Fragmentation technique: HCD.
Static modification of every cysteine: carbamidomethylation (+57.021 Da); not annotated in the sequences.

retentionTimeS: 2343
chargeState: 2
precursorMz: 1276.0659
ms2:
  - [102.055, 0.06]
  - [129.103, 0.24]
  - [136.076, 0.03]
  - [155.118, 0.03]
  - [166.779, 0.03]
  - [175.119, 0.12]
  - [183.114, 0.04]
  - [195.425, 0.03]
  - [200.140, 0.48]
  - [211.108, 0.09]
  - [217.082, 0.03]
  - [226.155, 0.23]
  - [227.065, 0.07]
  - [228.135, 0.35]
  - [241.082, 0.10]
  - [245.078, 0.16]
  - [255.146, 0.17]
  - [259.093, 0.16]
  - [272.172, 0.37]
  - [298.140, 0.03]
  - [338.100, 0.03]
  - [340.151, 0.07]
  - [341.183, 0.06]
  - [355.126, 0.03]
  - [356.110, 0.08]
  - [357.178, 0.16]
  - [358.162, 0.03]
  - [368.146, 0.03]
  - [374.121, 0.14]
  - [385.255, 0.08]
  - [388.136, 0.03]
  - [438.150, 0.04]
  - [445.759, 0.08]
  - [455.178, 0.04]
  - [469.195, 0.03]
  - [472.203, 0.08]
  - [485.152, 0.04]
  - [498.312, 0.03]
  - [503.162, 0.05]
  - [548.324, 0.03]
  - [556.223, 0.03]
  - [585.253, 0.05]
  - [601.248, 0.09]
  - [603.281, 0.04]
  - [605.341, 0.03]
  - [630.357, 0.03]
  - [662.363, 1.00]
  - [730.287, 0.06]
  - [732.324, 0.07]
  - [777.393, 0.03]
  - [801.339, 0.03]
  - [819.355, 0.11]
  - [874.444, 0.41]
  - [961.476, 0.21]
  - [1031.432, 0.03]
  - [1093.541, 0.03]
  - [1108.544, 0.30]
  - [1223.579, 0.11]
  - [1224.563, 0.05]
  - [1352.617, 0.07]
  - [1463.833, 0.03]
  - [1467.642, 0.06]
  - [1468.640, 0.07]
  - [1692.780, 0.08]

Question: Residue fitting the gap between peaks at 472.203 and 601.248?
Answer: Taking the difference yields 129.045, in agreement with glutamate (E), residue mass 129.043.

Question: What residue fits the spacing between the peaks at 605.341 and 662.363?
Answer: A difference of 57.022 is observed; it matches glycine (G), residue mass 57.021.

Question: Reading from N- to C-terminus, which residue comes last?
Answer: Arginine, written R.

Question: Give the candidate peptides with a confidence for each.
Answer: NLEDEEEPKDEDFSPDGGYIPR (confident, 99%)

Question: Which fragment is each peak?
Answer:
- 102.06: immonium E
- 136.08: immonium Y
- 175.12: y1
- 200.14: a2
- 211.11: b2-NH3
- 217.08: int ED-CO
- 226.16: int PK
- 227.07: int ED-H2O
- 228.14: b2
- 241.08: int EE-H2O
- 245.08: int ED
- 255.15: y2-NH3
- 259.09: int EE
- 272.17: y2
- 340.15: b3-NH3
- 341.18: int PKD
- 356.11: int EDE-H2O
- 357.18: b3
- 358.16: int LED
- 374.12: int EDE
- 385.26: y3
- 388.14: int EEE
- 455.18: b4-NH3
- 472.20: b4
- 503.16: int EDEE
- 548.32: y4
- 585.25: int PKDED
- 601.25: b5
- 603.28: y11-H2O 2+
- 605.34: y5
- 662.36: y6
- 730.29: b6
- 732.32: int PKDEDF
- 777.39: y7
- 874.44: y8
- 961.48: y9
- 1108.54: y10
- 1223.58: y11
- 1352.62: y12
- 1467.64: y13
- 1468.64: y13 13C
- 1692.78: y15

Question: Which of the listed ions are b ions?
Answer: b2, b3, b4, b5 and b6.

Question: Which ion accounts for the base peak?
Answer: That peak, m/z 662.363, is y6: the last 6 residues (GGYIPR), charge 1+.